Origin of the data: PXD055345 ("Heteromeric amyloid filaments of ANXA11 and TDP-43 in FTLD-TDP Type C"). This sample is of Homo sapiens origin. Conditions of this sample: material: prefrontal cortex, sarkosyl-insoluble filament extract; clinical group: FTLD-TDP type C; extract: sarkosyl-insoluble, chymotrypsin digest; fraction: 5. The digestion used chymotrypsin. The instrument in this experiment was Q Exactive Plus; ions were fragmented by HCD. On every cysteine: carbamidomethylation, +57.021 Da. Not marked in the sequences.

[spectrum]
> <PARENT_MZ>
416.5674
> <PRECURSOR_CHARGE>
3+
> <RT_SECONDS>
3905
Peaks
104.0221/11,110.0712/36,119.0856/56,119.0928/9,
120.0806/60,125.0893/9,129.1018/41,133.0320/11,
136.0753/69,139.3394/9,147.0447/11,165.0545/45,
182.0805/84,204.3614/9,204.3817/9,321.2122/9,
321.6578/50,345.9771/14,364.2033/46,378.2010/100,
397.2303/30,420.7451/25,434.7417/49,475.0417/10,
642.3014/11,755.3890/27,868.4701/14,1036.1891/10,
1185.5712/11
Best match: YRGAHGIIVVY
Confidence in the match: 0.90
Lower-ranked matches: n/a
Modifications: none
Backbone bonds with an ion: 4 of 10
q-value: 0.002
Observed mass: 1246.680 Da
Annotation: 110.0712 = immonium H; 136.0753 = immonium Y; 182.0805 = y1; 321.6578 = b6++; 378.2010 = b7++; 434.7417 = b8++; 642.3014 = b6; 755.3890 = b7; 868.4701 = b8